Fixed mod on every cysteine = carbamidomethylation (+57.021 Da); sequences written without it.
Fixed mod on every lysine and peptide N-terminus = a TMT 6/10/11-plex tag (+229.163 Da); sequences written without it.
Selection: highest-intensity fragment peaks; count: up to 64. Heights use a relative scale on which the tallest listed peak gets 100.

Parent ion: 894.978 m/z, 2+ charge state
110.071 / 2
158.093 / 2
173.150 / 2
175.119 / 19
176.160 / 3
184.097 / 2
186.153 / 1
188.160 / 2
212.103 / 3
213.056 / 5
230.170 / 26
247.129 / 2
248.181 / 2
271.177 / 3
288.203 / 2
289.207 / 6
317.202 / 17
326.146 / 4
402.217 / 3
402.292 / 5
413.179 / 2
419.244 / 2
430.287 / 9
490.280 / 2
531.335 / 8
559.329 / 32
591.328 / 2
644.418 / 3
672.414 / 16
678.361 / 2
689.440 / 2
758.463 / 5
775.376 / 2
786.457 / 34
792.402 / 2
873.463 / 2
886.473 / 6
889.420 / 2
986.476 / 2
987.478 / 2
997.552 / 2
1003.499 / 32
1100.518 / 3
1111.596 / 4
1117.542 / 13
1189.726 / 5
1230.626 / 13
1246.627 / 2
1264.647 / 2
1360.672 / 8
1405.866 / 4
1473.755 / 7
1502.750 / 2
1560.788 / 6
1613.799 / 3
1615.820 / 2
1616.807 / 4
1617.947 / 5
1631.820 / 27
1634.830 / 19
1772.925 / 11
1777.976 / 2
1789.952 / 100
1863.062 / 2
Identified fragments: y1 +R 175.119, y2 +L 288.203, y3 +M 419.244, y4 +A 490.280, y5 +T 591.328, y6 +S 678.361, y7 +N 792.402, y9 +PN 1003.499, y10 +N 1117.542, y11 +L 1230.626, b1 +S 317.202, b2 +L 430.287, b3 +E 559.329, b4 +L 672.414, b5 +N 786.457, b7 +PN 997.552, b8 +N 1111.596, y1-NH3 158.093, y2-NH3 271.177, y3-NH3 402.217, y7-NH3 775.376, y8-NH3 889.420, y9-NH3 986.476, y10-NH3 1100.518, a1 289.207, a2 402.292, a3 531.335, a4 644.418, a5 758.463, precursor-NH3²⁺ 886.473, internal NP 212.103, internal NPN 326.146, internal PNNS 413.179, cleaved tag 230.170
Possible sequences:
1. SLELNPNNSTAMLR (0.99)
PTMs: only the fixed ones
Chemical formula: C72[13C]4H130N21[15N]O25S
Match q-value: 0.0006

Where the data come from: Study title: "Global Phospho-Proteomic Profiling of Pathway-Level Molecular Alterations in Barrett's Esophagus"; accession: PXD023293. Source organism: Homo sapiens. The sample: material: esophageal biopsy; multiplexed: Barrett's esophagus, paired adjacent normal and non-Barrett's control biopsies. Proteins were cut into peptides with trypsin. Note that the instrument was Q Exactive HF-X. The software merged each recognised isotope cluster into one peak at charge 1.